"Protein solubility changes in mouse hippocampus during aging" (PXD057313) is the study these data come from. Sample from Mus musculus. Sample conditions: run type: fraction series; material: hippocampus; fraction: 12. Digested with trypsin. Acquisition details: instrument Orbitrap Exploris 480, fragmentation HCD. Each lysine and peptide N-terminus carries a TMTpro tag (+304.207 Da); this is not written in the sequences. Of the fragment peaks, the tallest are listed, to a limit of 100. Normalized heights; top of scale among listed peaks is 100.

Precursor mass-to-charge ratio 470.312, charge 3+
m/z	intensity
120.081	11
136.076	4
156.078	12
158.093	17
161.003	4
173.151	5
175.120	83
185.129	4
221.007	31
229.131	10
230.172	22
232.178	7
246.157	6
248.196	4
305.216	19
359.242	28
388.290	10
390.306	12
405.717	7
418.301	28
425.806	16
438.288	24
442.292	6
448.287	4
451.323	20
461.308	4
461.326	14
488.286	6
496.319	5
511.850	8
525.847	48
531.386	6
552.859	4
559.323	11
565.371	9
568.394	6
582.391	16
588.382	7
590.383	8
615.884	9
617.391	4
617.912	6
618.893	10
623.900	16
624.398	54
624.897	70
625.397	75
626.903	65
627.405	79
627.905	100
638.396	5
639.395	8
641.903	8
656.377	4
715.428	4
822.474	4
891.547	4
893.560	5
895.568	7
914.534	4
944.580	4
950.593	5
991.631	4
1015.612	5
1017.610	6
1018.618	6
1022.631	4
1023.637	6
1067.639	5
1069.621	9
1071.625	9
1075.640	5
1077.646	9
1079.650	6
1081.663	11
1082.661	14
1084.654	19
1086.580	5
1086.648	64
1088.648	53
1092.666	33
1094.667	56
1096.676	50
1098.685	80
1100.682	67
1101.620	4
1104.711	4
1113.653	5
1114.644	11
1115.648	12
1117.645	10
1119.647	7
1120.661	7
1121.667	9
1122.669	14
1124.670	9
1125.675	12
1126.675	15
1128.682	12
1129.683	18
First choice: LKAEIAR
Probability correct: 0.90
Also possible: LKAELAR, 0.10
PTMs: only the fixed ones | Elemental formula: C51[13C]14H115N13[15N]4O16 | Bond coverage: 6 of 6 | Neutral mass: 1407.914 Da | Order not shown by the fragments: none
Assignments (first sequence): 158.09 [y1-NH3], 175.12 [y1], 229.13 [y2-NH3], 246.16 [y2], 305.22 [whole tag], 359.24 [y3], 390.31 [a1], 418.30 [b1], 425.81 [b2++], 461.33 [b3++], 488.29 [y4], 496.32 [y6++], 525.85 [b4++], 559.32 [y5], 582.39 [b5++], 617.91 [b6++], 991.63 [y6]